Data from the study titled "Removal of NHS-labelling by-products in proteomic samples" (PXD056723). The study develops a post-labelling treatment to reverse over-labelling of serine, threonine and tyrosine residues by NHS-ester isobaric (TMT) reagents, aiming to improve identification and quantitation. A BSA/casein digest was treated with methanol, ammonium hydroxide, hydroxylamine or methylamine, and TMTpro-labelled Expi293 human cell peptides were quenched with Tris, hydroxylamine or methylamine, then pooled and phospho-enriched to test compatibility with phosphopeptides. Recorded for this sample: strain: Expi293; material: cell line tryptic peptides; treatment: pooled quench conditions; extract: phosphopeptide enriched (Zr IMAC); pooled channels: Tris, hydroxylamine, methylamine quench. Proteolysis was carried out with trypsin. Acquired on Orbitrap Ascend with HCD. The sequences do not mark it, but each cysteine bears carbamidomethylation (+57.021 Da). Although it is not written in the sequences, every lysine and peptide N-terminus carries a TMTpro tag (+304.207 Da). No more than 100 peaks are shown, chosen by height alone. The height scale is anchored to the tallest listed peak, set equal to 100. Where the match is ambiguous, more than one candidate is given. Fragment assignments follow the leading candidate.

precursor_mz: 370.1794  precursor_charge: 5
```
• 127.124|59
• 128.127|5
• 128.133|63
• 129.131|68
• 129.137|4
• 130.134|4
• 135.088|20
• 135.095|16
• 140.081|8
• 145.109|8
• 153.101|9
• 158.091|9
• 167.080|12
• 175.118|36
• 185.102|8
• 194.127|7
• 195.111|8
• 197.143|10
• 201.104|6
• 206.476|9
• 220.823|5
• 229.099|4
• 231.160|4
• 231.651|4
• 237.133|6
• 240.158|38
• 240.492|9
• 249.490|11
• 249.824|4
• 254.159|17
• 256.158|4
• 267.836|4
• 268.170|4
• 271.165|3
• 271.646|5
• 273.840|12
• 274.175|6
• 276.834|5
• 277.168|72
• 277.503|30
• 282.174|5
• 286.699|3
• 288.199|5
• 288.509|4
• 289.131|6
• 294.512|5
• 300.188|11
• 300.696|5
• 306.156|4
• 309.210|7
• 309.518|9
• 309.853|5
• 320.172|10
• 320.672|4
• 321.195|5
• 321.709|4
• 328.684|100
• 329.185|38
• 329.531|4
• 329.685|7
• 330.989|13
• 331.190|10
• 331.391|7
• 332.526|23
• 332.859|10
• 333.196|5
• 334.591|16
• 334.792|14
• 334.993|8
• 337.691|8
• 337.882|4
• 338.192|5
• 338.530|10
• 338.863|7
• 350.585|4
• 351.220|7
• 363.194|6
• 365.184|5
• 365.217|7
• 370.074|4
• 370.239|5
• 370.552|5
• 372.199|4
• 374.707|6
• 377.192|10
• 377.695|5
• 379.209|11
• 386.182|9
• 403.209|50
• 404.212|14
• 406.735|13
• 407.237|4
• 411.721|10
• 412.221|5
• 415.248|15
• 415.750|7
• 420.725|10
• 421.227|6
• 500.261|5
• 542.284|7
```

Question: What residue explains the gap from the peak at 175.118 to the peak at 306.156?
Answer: The gap comes to 131.038. The residue that fits is methionine (M), residue mass 131.040.

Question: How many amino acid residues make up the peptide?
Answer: The peptide has 11 residues.

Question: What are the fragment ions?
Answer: 127.124 = reporter ion, 128.127 = reporter ion, 128.133 = reporter ion, 129.131 = reporter ion, 129.137 = reporter ion, 130.134 = reporter ion, 158.091 = y_1-NH3, 175.118 = y_1, 206.476 = b_2+++, 231.160 = b_1++, 249.490 = b_3+++, 249.824 = b_3+++ isotope, 271.646 = y_4-NH3++, 289.131 = y_2-NH3, 300.696 = b_2-NH3++, 306.156 = y_2, 309.210 = b_2++, 320.172 = y_5-NH3++, 320.672 = y_5-NH3++ isotope, 328.684 = y_5++, 329.185 = y_5++ isotope, 329.685 = y_5++ 2nd isotope, 350.585 = precursor-H3PO4^5, 363.194 = y_6-H3PO4++, 365.217 = b_3-NH3++, 386.182 = y_3-NH3, 403.209 = y_3, 404.212 = y_3 isotope, 411.721 = y_7-H3PO4++, 412.221 = y_7-H3PO4++ isotope, 415.248 = b_4-H3PO4++, 415.750 = b_4-H3PO4++ isotope, 542.284 = y_4-NH3

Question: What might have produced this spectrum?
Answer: RRET(+79.97)PS(+79.97)PRPMR, near certain, 99%